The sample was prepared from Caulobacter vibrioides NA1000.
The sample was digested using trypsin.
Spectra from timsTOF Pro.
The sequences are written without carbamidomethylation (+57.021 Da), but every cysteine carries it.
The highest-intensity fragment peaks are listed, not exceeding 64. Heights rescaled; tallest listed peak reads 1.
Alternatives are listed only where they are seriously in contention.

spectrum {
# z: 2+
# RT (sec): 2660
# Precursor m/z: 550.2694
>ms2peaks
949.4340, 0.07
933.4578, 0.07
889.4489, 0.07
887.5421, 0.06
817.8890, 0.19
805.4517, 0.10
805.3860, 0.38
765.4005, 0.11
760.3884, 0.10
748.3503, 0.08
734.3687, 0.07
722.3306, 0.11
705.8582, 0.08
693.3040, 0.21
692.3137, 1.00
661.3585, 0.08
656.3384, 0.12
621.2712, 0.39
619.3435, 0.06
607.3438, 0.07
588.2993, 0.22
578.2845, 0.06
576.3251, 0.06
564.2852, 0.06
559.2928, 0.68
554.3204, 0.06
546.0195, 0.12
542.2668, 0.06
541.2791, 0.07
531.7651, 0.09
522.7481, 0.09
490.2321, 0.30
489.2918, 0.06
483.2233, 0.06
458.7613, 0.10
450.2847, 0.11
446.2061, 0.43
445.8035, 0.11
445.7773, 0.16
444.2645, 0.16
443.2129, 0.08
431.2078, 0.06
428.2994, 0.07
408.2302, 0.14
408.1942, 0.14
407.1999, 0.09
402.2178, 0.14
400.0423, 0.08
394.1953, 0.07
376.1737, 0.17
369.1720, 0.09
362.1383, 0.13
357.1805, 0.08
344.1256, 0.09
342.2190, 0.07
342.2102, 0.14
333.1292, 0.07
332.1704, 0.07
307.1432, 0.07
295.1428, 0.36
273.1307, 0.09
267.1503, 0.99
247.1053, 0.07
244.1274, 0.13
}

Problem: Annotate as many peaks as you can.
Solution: 362.1383 [y3+], 490.2321 [y4+], 621.2712 [y5+], 692.3137 [y6+], 805.3860 [y7+], 295.1428 [b2+], 408.2302 [b3+], 344.1256 [y3-H2O+], 394.1953 [y7-H2O++], 933.4578 [b8-NH3+], 267.1503 [a2+], 444.2645 [IAMK internal], 446.2061 [AMKD internal]

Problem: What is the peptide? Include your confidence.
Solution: FFIAMKDPM - 99%

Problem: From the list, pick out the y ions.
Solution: y3, y4, y5, y6 and y7.

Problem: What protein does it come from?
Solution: Lipoprotein (CCNA_01373, A0A0H3C750), residues 196 to 204.

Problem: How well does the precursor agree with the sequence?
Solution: The calculated value is m/z 550.2694, and the resulting error is 0.0 ppm.

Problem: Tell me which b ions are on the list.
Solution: b2 and b3.